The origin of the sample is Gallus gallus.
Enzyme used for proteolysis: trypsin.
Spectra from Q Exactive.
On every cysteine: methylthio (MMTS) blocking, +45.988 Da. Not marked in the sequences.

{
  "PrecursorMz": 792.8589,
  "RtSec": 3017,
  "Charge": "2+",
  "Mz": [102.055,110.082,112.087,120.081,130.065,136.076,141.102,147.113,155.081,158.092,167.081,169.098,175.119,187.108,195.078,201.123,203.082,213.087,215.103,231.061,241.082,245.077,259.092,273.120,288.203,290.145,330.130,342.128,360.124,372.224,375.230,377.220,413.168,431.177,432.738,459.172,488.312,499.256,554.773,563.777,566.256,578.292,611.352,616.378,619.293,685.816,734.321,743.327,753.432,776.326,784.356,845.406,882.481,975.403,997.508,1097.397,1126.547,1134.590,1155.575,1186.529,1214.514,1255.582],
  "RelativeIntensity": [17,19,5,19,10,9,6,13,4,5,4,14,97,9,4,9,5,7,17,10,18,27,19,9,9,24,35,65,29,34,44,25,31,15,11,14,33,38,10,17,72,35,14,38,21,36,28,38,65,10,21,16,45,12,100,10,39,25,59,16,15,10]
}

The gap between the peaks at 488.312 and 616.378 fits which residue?
For a gap of 128.066, the match is glutamine (Q), with residue mass 128.059.

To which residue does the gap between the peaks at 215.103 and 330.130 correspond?
The gap comes to 115.027. The residue that fits is aspartate (D), residue mass 115.027.

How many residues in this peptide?
Its length is 13 residues.

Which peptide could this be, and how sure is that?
{"VDDEEN(deam)EHQLSLR": 0.99}

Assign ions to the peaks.
175.119 is y1, 288.203 is y2, 375.230 is y3, 488.312 is y4, 616.378 is y5, 753.432 is y6, 377.220 is y6^2, 882.481 is y7, 997.508 is y8, 499.256 is y8^2, 1126.547 is y9, 563.777 is y9^2, 1255.582 is y10, 685.816 is y11^2, 743.327 is y12^2, 215.103 is b2, 330.130 is b3, 459.172 is b4, 1097.397 is b9, 158.092 is y1-NH3, 432.738 is y7-H2O^2, 554.773 is y9-H2O^2, 619.293 is y10-H2O^2, 734.321 is y12-H2O^2, 187.108 is a2, 431.177 is a4, 784.356 is precursor-NH3^2, 201.123 is int. LS, 231.061 is int. DD, 241.082 is int. EE-H2O, 245.077 is int. DE, 259.092 is int. EE, 102.055 is immonium E, 112.087 is immonium R-NH3

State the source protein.
Nucleophosmin (NPM1, P16039), residues 35 to 47; it is shared, with other genes numbering 1.